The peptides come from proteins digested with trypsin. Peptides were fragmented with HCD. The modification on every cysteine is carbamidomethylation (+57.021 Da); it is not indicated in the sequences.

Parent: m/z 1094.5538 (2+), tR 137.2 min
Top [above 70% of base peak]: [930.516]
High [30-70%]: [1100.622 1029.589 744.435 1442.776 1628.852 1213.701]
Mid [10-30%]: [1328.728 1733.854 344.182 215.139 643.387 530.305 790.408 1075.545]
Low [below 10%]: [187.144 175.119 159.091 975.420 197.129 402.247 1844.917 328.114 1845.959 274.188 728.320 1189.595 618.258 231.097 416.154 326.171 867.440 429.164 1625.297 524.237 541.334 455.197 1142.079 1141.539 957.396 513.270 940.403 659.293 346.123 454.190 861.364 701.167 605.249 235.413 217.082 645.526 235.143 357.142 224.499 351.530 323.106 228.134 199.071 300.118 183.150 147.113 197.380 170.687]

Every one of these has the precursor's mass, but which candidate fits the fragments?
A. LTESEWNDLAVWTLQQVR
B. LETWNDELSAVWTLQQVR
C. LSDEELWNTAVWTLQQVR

A = LTESEWNDLAVWTLQQVR. Matched b and y fragment ions: 16 for A, 11 for B and 9 for C.

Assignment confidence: high
Assignments: 159.09 (immonium W); 175.12 (y(1)); 187.14 (a(2)); 197.13 (b(2)-H2O); 199.07 (internal ES-H2O); 215.14 (b(2)); 217.08 (internal ES); 228.13 (internal QV); 231.10 (internal TE); 274.19 (y(2)); 326.17 (b(3)-H2O); 328.11 (internal ESE-H2O); 344.18 (b(3)); 346.12 (internal ESE); 402.25 (y(3)); 416.15 (internal WND); 530.31 (y(4)); 643.39 (y(5)); 728.32 (b(6)-H2O); 744.44 (y(6)); 930.52 (y(7)); 957.40 (b(8)-H2O); 1029.59 (y(8)); 1100.62 (y(9)); 1213.70 (y(10)); 1328.73 (y(11)); 1442.78 (y(12)); 1628.85 (y(13)); 1844.92 (y(15))